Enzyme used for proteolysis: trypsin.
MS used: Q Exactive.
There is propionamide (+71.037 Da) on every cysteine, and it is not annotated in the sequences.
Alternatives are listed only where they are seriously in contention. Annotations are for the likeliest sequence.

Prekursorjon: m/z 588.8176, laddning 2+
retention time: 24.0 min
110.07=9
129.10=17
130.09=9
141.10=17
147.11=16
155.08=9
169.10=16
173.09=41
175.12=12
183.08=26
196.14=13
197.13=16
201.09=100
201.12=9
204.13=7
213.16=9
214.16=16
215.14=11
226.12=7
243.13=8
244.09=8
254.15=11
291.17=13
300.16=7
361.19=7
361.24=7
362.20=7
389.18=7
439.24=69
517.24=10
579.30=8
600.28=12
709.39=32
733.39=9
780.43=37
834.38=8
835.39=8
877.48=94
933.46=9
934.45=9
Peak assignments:
147.11	y1 +K
361.24	y3 +TL
709.39	y6 +GYQ
780.43	y7 +A
877.48	y8 +P
439.24	y8²⁺
201.09	b2 +EA
300.16	b3 +V
129.10	y1-H2O
130.09	y1-NH3
183.08	b2-H2O
173.09	a2
141.10	int PA-CO
169.10	int PA
197.13	int VP
215.14	int TL
226.12	int PAG
389.18	int PAGY
517.24	int PAGYQ
Possible sequences:
#1 EAVPAGYQTLK, 0.99
Elemental formula: C53H85N13O17
Theoretical neutral mass: 1175.6186 Da
Error: +1.7 ppm
Share of listed intensity explained: 73%
Observed mass: 1175.621 Da
Order not shown by the fragments: E1-A2, G6-Q8, T9-L10